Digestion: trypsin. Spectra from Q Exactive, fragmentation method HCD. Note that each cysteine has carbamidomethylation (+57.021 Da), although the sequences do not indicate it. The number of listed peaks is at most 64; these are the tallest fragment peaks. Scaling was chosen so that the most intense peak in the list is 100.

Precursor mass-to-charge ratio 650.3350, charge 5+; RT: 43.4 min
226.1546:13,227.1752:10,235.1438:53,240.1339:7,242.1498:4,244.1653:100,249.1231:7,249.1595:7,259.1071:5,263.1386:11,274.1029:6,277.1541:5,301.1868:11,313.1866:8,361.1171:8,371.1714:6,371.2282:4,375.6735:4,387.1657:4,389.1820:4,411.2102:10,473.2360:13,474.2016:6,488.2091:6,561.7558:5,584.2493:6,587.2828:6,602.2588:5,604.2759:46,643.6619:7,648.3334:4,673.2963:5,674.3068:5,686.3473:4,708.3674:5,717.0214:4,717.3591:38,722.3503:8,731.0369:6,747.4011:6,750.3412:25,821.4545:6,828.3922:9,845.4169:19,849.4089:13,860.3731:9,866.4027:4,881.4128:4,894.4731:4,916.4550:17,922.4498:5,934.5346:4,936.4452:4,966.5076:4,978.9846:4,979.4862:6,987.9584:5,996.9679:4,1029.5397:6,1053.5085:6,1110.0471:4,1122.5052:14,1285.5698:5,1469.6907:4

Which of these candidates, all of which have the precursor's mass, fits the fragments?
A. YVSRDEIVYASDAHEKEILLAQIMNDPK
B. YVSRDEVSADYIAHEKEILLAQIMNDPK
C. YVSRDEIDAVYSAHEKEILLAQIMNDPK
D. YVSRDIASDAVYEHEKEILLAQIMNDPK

YVSRDEVSADYIAHEKEILLAQIMNDPK, candidate B. Count of matched b and y ions: 16 for A, 20 for B, 15 for C and 13 for D.

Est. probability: 99%
Peak labels: {"y2": 244.17, "a2": 235.14, "y5": 604.28, "y6": 717.36, "b6": 750.34, "y7": 845.42, "y8": 916.46, "b10": 1122.51, "y2-H2O": 226.15, "b7": 849.41, "y4": 473.24, "b2": 263.14, "internal IL": 227.18, "y7-NH3": 828.39, "a6": 722.35, "internal LAQ": 313.19, "internal MND": 361.12, "internal YI-CO": 249.16, "internal IMND": 474.20, "y14++": 821.45, "internal SAD": 274.10, "y9": 1029.54, "b18++": 1053.51, "internal SRDE": 488.21, "b11": 1285.57, "internal YI": 277.15, "b10++": 561.76, "b17-H2O++": 987.96, "b13": 1469.69, "internal QI": 242.15, "b17++": 996.97, "b19++": 1110.05, "b8": 936.45, "internal KEI": 371.23, "b6++": 375.67}
Likely also present: EFGAFVEFAPGK, charge 2, m/z 649.83; its peaks: y3 301.19, y6 648.33, y7 747.40, y8 894.47